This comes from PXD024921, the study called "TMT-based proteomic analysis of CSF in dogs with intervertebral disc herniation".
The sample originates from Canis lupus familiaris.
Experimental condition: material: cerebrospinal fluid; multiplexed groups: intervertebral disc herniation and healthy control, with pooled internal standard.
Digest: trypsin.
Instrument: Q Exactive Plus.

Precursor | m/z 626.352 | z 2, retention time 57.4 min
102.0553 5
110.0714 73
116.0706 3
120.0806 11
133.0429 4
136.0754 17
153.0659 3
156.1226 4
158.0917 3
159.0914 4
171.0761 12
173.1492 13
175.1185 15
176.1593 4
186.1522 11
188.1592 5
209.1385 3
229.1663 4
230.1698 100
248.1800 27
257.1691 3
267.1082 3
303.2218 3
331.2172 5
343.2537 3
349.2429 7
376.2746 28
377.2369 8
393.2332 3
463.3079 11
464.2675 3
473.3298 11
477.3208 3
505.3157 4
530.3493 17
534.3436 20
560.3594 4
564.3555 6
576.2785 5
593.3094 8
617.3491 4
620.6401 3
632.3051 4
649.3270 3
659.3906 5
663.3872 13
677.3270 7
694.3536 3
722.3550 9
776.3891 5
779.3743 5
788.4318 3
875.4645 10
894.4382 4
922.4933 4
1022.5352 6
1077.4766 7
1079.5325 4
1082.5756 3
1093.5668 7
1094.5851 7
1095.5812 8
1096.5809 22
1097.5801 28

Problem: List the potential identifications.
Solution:
#1 (+229.16)-FSEEGPK(+229.16)	0.99

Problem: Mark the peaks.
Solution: 102.0553 is immonium E; 120.0806 is immonium F; 230.1698 is cleaved tag; 349.2429 is a1; 376.2746 is y1; 377.2369 is b1; 464.2675 is b2; 473.3298 is y2; 530.3493 is y3; 593.3094 is b3; 617.3491 is p-H2O++; 659.3906 is y4; 694.3536 is a4; 722.3550 is b4; 779.3743 is b5; 788.4318 is y5; 875.4645 is y6

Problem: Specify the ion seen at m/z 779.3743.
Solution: The ion at m/z 779.3743 is b5, corresponding to the first 5 residues (FSEEG), charge 1+.

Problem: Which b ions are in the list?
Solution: b1, b2, b3, b4 and b5.

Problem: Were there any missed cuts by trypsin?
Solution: No, none.